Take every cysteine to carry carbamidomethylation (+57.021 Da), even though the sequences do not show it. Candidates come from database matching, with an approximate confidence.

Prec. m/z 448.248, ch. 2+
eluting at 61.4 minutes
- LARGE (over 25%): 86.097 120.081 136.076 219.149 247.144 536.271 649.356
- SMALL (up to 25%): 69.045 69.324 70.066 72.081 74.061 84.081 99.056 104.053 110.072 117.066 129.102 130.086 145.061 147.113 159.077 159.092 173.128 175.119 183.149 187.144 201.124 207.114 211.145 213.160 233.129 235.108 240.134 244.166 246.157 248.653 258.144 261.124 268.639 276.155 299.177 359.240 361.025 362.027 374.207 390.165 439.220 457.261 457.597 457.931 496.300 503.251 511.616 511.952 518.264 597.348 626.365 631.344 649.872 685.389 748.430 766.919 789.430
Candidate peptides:
- FVLPYEK: firm, 99%
Theoretical neutral mass: 894.4851 Da
Residues whose order the peaks leave open: none
Peaks accounted for: 70.066: immonium P, 72.081: immonium V, 84.081: immonium K-17, 86.097: immonium L/I, 120.081: immonium F, 129.102: y1-18, 130.086: y1-17, 136.076: immonium Y, 147.113: y1, 183.149: int. LP-28, 211.145: int. LP, 213.160: int. VL, 219.149: a2, 233.129: int. PY-28, 247.144: b2, 258.144: y2-18, 261.124: int. PY, 268.639: y4^2, 276.155: y2, 374.207: int. LPY, 390.165: int. PYE, 439.220: y3, 503.251: int. LPYE, 518.264: y4-18, 536.271: y4, 631.344: y5-18, 649.356: y5, 748.430: y6

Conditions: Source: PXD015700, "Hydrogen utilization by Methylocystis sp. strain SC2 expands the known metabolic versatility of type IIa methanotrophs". Sample: Methylocystis hydrogenophila. Experimental condition: strain: SC2; material: cells. The protease here was trypsin. What were the spectra measured on? Q Exactive.